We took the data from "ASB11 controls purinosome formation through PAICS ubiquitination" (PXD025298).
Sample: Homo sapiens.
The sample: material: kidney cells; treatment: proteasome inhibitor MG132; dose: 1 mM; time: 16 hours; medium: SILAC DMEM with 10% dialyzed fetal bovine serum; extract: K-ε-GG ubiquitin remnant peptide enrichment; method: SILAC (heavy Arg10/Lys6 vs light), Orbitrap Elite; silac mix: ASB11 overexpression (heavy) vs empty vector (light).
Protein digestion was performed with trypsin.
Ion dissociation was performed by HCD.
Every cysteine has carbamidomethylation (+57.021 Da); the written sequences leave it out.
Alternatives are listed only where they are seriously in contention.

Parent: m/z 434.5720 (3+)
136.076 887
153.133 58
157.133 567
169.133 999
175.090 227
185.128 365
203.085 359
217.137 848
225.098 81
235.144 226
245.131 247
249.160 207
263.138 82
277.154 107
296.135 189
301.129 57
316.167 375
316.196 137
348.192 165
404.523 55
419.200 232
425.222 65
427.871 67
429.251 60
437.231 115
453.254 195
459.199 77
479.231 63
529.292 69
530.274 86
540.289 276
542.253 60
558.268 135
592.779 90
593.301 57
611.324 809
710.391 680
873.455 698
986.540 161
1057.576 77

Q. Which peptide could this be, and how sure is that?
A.
* LMALYVASHYK(+6.02) (99%)

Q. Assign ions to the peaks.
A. 136.076 [Imm-Y], 153.133 [y1], 157.133 [internal AL-CO], 175.090 [internal MA-CO], 185.128 [internal AL], 203.085 [internal MA], 217.137 [a2], 225.098 [internal SH], 235.144 [internal YV-CO], 245.131 [b2], 249.160 [internal LY-CO], 263.138 [internal YV], 277.154 [internal LY], 296.135 [internal ASH], 301.129 [internal HY], 316.167 [b3], 316.196 [y2], 348.192 [internal ALY], 429.251 [b4], 437.231 [y7(2+)], 453.254 [y3], 459.199 [internal ASHY], 479.231 [internal MALY], 529.292 [y9(2+)], 540.289 [y4], 611.324 [y5], 710.391 [y6], 873.455 [y7], 1057.576 [y9]

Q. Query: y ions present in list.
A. y1, y2, y3, y4, y5, y6, y7 and y9.

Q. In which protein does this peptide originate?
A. RNA cytidine acetyltransferase (NAT10, Q9H0A0), residues 529 to 539.